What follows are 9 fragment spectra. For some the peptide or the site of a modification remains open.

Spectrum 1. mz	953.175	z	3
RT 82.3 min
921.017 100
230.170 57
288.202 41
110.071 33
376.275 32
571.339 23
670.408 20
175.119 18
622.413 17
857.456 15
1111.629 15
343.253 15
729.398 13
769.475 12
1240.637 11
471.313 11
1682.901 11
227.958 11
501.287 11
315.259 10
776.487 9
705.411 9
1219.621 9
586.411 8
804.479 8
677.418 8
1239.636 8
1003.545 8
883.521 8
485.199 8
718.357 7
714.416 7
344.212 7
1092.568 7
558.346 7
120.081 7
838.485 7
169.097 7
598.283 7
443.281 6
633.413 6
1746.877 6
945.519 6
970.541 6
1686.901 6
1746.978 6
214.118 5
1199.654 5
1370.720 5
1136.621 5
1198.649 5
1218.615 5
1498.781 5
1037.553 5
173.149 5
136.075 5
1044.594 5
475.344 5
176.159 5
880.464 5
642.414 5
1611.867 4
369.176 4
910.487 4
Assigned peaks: imm. H 110.071; imm. F 120.081; imm. Y 136.075; y1 175.119; whole tag 230.170; y2 288.202; b1 344.212; internal PAAE 369.176; b2 443.281; b3 571.339; a4 642.414; b4 670.408; y6 714.416; b5 769.475; b6 883.521; y9 1092.568; b8 1111.629; b20-NH3 2+ 1218.615; y10 1239.636; y10 13C 1240.637
Matches:
1. (+229.16)-NVQVVNLDPAAEHFTYNPLTDIR at M+2 90%

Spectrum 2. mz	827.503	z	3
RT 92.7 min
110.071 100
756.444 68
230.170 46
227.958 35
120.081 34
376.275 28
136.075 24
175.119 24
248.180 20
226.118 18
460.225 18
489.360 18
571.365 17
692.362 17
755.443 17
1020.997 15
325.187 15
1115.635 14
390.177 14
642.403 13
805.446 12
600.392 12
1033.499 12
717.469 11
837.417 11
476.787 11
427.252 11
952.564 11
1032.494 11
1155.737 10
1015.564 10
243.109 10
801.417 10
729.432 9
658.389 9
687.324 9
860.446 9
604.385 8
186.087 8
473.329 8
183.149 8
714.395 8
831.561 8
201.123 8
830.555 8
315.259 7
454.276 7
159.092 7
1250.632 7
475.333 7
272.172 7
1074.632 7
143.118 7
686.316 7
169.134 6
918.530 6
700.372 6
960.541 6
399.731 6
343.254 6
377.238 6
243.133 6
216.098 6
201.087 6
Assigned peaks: whole tag 230.170; y1 376.275; y2 489.360; b4 600.392; y3 604.385; y4 717.469; b5 729.432; y5 830.555; y5 13C 831.561; b8 1015.564
Matches:
1. (+229.16)-GVTLESQAVPIPQVLIDIK(+229.16) at M+2 85%

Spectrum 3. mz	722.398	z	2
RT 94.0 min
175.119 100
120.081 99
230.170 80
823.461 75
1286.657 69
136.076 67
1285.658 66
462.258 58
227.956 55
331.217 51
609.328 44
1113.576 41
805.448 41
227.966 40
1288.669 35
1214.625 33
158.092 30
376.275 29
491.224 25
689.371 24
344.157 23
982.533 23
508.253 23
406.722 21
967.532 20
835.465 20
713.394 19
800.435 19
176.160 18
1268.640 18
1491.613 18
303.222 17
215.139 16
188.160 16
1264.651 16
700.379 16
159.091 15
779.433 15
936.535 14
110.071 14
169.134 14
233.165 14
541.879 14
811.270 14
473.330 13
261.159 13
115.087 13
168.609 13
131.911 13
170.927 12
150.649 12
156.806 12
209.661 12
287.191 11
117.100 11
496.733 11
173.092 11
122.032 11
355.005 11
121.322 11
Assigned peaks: imm. F 120.081; y1-NH3 158.092; y1 175.119; internal LT 215.139; whole tag 230.170; internal FL-CO 233.165; internal FL 261.159; a1 303.222; b1 331.217; y3-NH3 344.157; b2 462.258; y4-NH3 491.224; y4 508.253; b3 609.328; precursor-H2O 2+ 713.394; b5-H2O 805.448; b5 823.461; y7 835.465; b6 936.535; y8 982.533; y9 1113.576
Matches:
1. (+229.16)-TMFLTLFGER 99%

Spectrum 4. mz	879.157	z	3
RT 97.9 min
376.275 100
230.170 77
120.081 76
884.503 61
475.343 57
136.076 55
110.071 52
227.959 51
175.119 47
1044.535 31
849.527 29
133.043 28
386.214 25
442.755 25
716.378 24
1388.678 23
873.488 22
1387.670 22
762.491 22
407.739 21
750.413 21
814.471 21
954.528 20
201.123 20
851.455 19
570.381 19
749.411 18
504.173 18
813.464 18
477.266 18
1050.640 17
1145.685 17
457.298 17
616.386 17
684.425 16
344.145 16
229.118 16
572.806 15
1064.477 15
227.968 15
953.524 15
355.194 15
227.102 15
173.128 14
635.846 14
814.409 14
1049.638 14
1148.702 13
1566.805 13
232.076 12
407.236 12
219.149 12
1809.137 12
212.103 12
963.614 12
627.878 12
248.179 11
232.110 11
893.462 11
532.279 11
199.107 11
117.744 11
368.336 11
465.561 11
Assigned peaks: imm. C(cam) 133.043; whole tag 230.170; internal VED 344.145; y1 376.275; b2 457.298; y2 475.343; internal C(+57.02)VED 504.173; b3 570.381; b4 684.425; y5 762.491; b5 813.464; b5 13C 814.471; y6 849.527; b6 884.503; b7 1044.535; y8 1049.638; y8 13C 1050.640; y9 1148.702; b10 1387.670; b10 13C 1388.678
Matches:
1. (+229.16)-LNLNEAC(+57.02)VEDVVSLSSSLVK(+229.16) at M+1 99%

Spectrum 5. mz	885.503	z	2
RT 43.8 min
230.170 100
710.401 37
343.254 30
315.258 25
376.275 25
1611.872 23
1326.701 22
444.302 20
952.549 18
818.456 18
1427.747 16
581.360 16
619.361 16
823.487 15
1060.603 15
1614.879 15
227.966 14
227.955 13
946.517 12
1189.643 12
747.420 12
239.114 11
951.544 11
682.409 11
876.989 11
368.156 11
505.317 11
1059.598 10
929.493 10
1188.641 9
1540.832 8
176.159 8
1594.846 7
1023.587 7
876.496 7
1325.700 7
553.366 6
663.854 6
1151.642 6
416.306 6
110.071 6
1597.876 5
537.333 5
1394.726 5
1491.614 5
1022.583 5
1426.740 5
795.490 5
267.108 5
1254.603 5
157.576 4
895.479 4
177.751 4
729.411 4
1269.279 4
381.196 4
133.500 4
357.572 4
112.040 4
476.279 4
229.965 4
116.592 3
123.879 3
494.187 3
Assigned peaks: imm. H 110.071; whole tag 230.170; internal TH 239.114; internal HE 267.108; a1 315.258; b1 343.254; internal THE 368.156; y1 376.275; a2 416.306; b2 444.302; b6 2+ 476.279; y2 505.317; a3 553.366; b3 581.360; y3 619.361; a4 682.409; b4 710.401; y4-H2O 729.411; y4 747.420; a5 795.490; y5 818.456; b5 823.487; y6-NH3 929.493; y6 946.517; b6 951.544; b6 13C 952.549; b7 1022.583; b7 13C 1023.587; y7 1059.598; y7 13C 1060.603; y8 1188.641; y8 13C 1189.643; y9 1325.700; y9 13C 1326.701; y10 1426.740; y10 13C 1427.747
Matches:
1. (+229.16)-ITHEIQAQNEK(+229.16) at M+1 99%

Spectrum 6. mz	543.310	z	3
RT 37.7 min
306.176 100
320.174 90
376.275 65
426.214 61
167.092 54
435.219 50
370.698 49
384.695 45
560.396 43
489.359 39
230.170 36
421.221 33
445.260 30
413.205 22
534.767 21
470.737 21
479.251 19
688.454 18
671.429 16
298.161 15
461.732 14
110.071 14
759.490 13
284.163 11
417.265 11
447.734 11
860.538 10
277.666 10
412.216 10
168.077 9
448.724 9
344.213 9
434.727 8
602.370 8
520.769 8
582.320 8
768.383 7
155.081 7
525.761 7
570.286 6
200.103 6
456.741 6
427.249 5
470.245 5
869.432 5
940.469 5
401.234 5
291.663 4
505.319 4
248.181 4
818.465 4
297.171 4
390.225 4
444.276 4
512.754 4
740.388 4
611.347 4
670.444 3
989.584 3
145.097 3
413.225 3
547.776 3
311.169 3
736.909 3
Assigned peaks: imm. H 110.071; internal AQ 200.103; whole tag 230.170; b3-H2O 2+ 311.169; b3 2+ 320.174; b1 344.213; y1 376.275; b4 2+ 384.695; a2 417.265; b5-H2O 2+ 426.214; b2-H2O 427.249; b5 2+ 435.219; b2 445.260; b6-H2O 2+ 461.732; b6 2+ 470.737; y2 489.359; b7-H2O 2+ 525.761; b7 2+ 534.767; y3 560.396; b8 2+ 570.286; a3 611.347; y4-H2O 670.444; y4-NH3 671.429; y4 688.454; a4 740.388; y5 759.490; b4 768.383; y6 860.538; b5 869.432; b6 940.469; y7 989.584
Matches:
1. (+229.16)-NTH(+57.02)ETAQAIK(+229.16) 60%
2. (+229.16)-NTHE(+57.02)TAQAIK(+229.16) 15%
These differ only in where the modification sits.

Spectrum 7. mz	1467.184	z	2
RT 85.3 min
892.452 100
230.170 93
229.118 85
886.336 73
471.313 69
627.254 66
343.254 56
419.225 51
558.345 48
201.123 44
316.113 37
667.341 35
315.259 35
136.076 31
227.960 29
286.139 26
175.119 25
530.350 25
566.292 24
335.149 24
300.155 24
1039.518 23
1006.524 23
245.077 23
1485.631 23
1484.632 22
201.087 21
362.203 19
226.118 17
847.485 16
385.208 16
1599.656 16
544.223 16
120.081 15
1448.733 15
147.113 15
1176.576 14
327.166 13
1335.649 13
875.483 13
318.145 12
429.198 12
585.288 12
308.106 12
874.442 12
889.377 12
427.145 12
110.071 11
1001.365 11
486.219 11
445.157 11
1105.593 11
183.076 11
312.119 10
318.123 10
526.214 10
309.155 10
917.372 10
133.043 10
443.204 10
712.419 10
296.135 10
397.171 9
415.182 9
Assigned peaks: imm. C(cam) 133.043; imm. Y 136.076; y1 175.119; whole tag 230.170; a1 315.259; y2-NH3 318.123; internal PGY 318.145; y2 335.149; b1 343.254; b2 471.313; internal QLED 486.219; a3 530.350; b3 558.345; y4 627.254; b5 712.419; a6 847.485; b6 875.483; y7 886.336; y8 1001.365; b7 1006.524; b8 1105.593; b11 1448.733; y12 1484.632; y12 13C 1485.631; y13 1599.656
Matches:
1. (+229.16)-IQSPGYMVIDDIQLEDSGDYEC(+57.02)R at M+1 99%

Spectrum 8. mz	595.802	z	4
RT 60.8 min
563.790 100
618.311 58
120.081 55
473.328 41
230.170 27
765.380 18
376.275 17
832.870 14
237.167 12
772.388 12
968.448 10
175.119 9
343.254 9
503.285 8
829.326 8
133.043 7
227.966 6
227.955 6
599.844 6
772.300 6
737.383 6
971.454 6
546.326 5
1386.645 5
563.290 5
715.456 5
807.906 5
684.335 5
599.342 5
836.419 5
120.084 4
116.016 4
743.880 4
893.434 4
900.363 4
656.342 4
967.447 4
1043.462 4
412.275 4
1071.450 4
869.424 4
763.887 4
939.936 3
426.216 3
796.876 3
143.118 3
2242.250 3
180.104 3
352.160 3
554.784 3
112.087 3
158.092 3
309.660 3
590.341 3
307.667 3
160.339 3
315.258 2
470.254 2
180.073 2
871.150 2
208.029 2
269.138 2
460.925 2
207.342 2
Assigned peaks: imm. R-NH3 112.087; imm. F 120.081; imm. C(cam) 133.043; whole tag 230.170; y2 2+ 237.167; a1 315.258; b1 343.254; y1 376.275; y2 473.328; b2 503.285; y8-H2O 2+ 590.341; y8 2+ 599.342; y8 2+ 13C 599.844; b3 618.311; y4 715.456; a4 737.383; y10 2+ 743.880; b4 765.380; y11 2+ 772.388; y12 2+ 807.906; b12 2+ 832.870; b5 836.419; b6 893.434
Matches:
1. (+229.16)-IC(+57.02)DFAGC(+57.02)ENRPDLEPK(+229.16) at M+1 99%

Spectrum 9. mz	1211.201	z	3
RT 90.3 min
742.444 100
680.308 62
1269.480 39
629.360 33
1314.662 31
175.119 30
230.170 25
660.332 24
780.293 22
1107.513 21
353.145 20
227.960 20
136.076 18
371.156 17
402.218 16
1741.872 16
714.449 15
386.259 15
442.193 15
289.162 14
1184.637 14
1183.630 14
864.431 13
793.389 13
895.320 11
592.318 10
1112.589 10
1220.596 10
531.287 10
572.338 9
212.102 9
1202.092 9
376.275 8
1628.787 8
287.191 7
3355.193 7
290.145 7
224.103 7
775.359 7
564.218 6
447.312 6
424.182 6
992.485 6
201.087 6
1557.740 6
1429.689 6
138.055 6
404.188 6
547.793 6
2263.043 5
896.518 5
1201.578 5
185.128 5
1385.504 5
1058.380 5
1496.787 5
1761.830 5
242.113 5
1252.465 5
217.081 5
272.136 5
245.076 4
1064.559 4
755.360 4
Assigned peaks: imm. Y 136.076; y1 175.119; internal AL 185.128; internal EA 201.087; internal PN 212.102; internal SE 217.081; internal PGS-H2O 224.103; whole tag 230.170; internal PGS 242.113; internal ED 245.076; y2-H2O 272.136; b1 287.191; y2 290.145; internal PGSE 371.156; b2 386.259; y3 404.188; internal PGSEA 442.193; y4 564.218; b3 572.338; b4 629.360; a5 714.449; b5 742.444; y6 780.293; y7 895.320; b7 896.518; y8 1058.380; b9 1112.589; b10 1183.630; b10 13C 1184.637; y10 1269.480; b13 1496.787
Matches:
1. (+229.16)-GVWGLPGSEALAEVYEDENDPNYDSEC(+57.02)NDR at M+2 98%

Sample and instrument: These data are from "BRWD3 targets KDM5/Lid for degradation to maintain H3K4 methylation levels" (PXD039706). Species of origin: Drosophila melanogaster. Recorded for this sample: material: embryos; time: 18-24 h after egg laying; extract: anti-HA immunoprecipitation; mixed conditions: BRWD3-HA IP and Oregon-R control IP, 3 replicates each. Protein digestion was performed with trypsin. The peptide ions were fragmented by HCD; the mass spectrometer was Orbitrap Fusion.